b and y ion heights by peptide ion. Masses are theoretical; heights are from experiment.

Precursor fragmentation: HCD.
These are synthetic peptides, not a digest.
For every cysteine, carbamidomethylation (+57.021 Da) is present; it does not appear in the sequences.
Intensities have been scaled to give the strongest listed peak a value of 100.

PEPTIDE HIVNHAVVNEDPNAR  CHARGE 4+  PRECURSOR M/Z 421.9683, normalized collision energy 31
457.252 / 100 (y4)
336.682 / 85 (b6++)
386.217 / 56 (b7++)
301.164 / 43 (b5++)
229.130 / 26 (y4++)
360.199 / 22 (y3)
492.772 / 20 (b9++)
435.751 / 18 (b8++)
175.119 / 9 (y1)
246.156 / 9 (y2)
251.150 / 8 (b2)
464.262 / 7 (b4)
601.320 / 7 (b5)
672.358 / 7 (b6)
771.426 / 6 (b7)
557.294 / 5 (b10++)
572.279 / 3 (y5)
870.494 / 2 (b8)

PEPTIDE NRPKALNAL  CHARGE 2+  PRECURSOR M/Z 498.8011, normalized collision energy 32
680.420 / 100 (b6)
271.151 / 97 (b2)
567.336 / 83 (b5)
433.254 / 67 (b8++)
203.139 / 60 (y2)
794.463 / 40 (b7)
496.299 / 39 (b4)
132.102 / 38 (y1)
340.714 / 38 (b6++)
368.204 / 28 (b3)

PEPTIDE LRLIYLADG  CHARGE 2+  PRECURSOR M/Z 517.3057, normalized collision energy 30
659.424 / 100 (b5)
772.508 / 96 (b6)
843.545 / 94 (b7)
191.066 / 90 (y2)
496.361 / 34 (b4)
262.103 / 17 (y3)
330.216 / 8 (b5++)
270.192 / 5 (b2)
383.277 / 5 (b3)
386.758 / 5 (b6++)
375.187 / 3 (y4)
538.251 / 3 (y5)
958.572 / 3 (b8)
479.790 / 2 (b8++)

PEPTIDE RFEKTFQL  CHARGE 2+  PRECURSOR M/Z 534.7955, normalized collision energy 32
433.219 / 100 (b3)
809.430 / 76 (b6)
561.314 / 69 (b4)
662.362 / 46 (b5)
405.219 / 41 (b6++)
260.160 / 36 (y2)
469.248 / 34 (b7++)
304.177 / 22 (b2)
132.102 / 19 (y1)
765.414 / 17 (y6)
331.685 / 12 (b5++)
937.489 / 12 (b7)
383.211 / 10 (y6++)
407.229 / 8 (y3)
508.277 / 5 (y4)
636.372 / 3 (y5)
912.483 / 3 (y7)

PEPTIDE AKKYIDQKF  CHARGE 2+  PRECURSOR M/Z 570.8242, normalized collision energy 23
488.285 / 100 (b8++)
719.409 / 79 (b6)
422.240 / 52 (y3)
941.509 / 46 (y7)
200.139 / 25 (b2)
813.414 / 21 (y6)
537.267 / 13 (y4)
471.258 / 11 (y7++)
604.382 / 9 (b5)
650.351 / 9 (y5)
166.086 / 8 (y1)
847.467 / 8 (b7)
328.234 / 6 (b3)
294.181 / 5 (y2)
491.298 / 5 (b4)

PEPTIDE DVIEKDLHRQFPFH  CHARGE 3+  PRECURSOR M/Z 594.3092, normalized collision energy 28
783.912 / 100 (y12++)
156.077 / 93 (y1)
727.370 / 80 (y11++)
215.103 / 54 (b2)
813.435 / 50 (b7)
662.849 / 45 (y10++)
541.288 / 32 (y8++)
400.198 / 21 (y3)
598.802 / 20 (y9++)
691.365 / 16 (b11++)
328.187 / 14 (b3)
700.351 / 12 (b6)
739.891 / 9 (b12++)
303.145 / 7 (y2)
484.746 / 7 (y7++)
416.217 / 4 (y6++)
457.229 / 4 (b4)
547.266 / 4 (y4)
831.426 / 4 (y6)
968.485 / 4 (y7)
553.801 / 2 (b9++)
617.831 / 2 (b10++)
1196.596 / 2 (y9)

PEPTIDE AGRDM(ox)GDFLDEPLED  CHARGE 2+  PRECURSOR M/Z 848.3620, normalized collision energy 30
473.224 / 100 (y4)
1223.500 / 99 (b11)
1094.457 / 37 (b10)
979.430 / 31 (b9)
547.732 / 25 (b10++)
660.780 / 21 (b12++)
719.278 / 21 (b7)
263.087 / 20 (y2)
612.253 / 18 (b11++)
866.346 / 17 (b8)
376.171 / 9 (y3)
717.322 / 8 (b13++)
1433.637 / 8 (b13)
602.267 / 6 (y5)
134.045 / 4 (y1)
400.194 / 4 (b4)
433.677 / 4 (b8++)
490.219 / 4 (b9++)
547.229 / 4 (b5)
604.251 / 3 (b6)
285.167 / 2 (b3)
781.843 / 2 (b14++)

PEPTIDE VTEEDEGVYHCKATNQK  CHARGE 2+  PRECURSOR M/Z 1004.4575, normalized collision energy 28
717.843 / 100 (y12++)
986.484 / 92 (y8)
1149.547 / 90 (y9)
849.425 / 75 (y7)
490.262 / 59 (y4)
1305.637 / 56 (y11)
389.214 / 51 (y3)
574.235 / 51 (b5)
931.405 / 51 (b16++)
561.299 / 50 (y5)
775.357 / 46 (y13++)
839.878 / 45 (y14++)
954.923 / 42 (y16++)
904.399 / 39 (y15++)
859.368 / 36 (b8)
1159.490 / 35 (b10)
760.300 / 32 (b7)
275.171 / 31 (y2)
689.394 / 27 (y6)
653.322 / 15 (y11++)
459.209 / 13 (b4)
201.123 / 8 (b2)
703.278 / 8 (b6)

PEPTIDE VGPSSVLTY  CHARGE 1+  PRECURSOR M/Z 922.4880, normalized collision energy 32
428.214 / 100 (b5)
527.282 / 54 (b6)
341.182 / 38 (b4)
766.398 / 37 (y7)
640.366 / 35 (b7)
157.097 / 31 (b2)
283.129 / 31 (y2)
741.414 / 17 (b8)
254.150 / 14 (b3)
396.213 / 14 (y3)
495.281 / 13 (y4)